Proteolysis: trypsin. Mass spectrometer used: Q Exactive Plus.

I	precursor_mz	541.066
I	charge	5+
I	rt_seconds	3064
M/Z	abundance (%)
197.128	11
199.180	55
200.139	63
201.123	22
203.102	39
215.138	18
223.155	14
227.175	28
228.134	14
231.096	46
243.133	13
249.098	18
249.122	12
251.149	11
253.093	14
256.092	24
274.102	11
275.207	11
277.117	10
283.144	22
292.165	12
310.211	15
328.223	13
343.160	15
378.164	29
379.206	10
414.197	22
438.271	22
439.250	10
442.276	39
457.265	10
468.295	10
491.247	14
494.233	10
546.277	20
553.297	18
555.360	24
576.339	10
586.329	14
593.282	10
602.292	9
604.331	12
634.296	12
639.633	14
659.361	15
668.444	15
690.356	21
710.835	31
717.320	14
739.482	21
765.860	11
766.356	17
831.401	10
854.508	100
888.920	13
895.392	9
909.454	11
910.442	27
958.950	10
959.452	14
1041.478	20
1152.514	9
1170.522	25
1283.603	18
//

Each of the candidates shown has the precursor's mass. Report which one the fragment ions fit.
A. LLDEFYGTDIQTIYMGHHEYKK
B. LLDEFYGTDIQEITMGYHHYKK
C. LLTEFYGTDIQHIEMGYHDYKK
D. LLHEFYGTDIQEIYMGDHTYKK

Candidate C.

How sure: 99%
Fragment annotation: a2 199.180 | y11++ 710.835 | int(TEF) 378.164 | b2 227.175 | y7 910.442 | y9 1170.522 | int(GTD-H2O) 256.092 | y3 438.271 | y5 690.356 | y8 1041.478 | y4 553.297 | y10 1283.603 | y12-NH3++ 766.356 | b3-H2O 310.211 | int(LTEF) 491.247 | y16-H2O++ 13C 959.452 | y14++ 888.920 | b3 328.223 | b5 604.331 | int(GTD) 274.102 | y2 275.207 | y12-H2O++ 765.860 | b4 457.265 | y16-H2O++ 958.950 | int(DIQH) 494.233 | int(IQH) 379.206 | b4-H2O 439.250 | a5 576.339 | y13++ 831.401 | y9-H2O 1152.514